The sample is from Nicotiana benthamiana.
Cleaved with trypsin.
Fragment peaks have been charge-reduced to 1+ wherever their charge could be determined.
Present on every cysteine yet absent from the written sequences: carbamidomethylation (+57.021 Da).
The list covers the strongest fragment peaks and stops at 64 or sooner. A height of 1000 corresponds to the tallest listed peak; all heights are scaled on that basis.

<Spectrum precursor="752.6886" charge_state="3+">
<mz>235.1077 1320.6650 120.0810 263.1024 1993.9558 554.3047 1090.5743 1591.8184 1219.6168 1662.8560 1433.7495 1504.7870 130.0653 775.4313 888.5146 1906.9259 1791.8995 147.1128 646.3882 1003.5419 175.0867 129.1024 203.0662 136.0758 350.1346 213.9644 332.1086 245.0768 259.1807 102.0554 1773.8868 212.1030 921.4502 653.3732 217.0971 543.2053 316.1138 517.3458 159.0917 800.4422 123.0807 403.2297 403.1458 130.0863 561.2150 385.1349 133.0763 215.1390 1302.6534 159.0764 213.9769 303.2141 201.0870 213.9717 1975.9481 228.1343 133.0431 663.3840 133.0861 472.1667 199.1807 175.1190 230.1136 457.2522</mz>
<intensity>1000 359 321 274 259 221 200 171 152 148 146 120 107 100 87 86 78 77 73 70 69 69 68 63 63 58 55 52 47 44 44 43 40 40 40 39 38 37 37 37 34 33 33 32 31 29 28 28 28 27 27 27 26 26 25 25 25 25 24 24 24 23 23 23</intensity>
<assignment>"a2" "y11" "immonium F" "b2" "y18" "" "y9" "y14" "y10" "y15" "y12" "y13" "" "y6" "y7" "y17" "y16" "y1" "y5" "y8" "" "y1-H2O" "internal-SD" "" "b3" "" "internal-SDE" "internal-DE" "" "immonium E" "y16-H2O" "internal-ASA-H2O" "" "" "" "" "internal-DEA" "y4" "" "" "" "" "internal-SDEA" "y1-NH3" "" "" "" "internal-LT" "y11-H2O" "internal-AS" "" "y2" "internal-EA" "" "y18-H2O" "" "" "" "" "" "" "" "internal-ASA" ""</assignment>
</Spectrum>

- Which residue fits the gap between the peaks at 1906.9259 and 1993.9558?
  The step is 87.0299; serine (S) has residue mass 87.0320 and matches it.

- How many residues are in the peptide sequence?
  20 amino acid residues.

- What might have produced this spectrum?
  - DFSDEASALTESDIEETLRK (confidence 0.99)

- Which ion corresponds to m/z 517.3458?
  The signal at m/z 517.3458 is annotated y4: the last 4 residues (TLRK), charge 1+.

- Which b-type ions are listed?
  b2 and b3.